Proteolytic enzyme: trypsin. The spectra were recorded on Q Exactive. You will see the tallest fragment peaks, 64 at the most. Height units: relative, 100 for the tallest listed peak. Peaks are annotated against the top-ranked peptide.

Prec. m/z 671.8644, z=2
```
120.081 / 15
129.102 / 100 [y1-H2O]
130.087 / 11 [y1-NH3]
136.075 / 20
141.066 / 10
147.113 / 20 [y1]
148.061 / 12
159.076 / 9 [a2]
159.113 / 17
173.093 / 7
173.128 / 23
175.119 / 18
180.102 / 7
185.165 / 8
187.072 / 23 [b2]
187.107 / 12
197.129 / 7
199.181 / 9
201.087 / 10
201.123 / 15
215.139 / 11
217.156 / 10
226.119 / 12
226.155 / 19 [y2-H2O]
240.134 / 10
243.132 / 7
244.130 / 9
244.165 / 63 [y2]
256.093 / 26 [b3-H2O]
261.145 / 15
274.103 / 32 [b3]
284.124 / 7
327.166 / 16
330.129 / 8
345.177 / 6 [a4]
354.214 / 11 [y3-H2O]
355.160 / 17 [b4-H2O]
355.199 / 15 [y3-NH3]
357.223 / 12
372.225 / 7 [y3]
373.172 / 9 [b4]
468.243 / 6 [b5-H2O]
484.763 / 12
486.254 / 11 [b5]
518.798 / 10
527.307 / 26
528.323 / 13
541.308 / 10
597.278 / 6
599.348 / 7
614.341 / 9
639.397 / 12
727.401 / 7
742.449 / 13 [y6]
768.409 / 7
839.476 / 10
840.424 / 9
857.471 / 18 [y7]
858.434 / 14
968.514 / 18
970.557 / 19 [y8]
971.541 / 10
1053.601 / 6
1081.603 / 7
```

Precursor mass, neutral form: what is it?
First m/z − 1.00728, then × 2: 1341.714 Da.

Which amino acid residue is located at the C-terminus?
K = lysine.

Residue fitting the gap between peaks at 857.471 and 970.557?
The separation is 113.086, consistent with leucine or isoleucine (L/I) at residue mass 113.084.

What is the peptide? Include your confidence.
ADSVLDKEIQPK
Estimated probability: 99%

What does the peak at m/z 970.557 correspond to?
The peak at m/z 970.557 is the ion y8, which here means the last 8 residues (LDKEIQPK), charge 1+.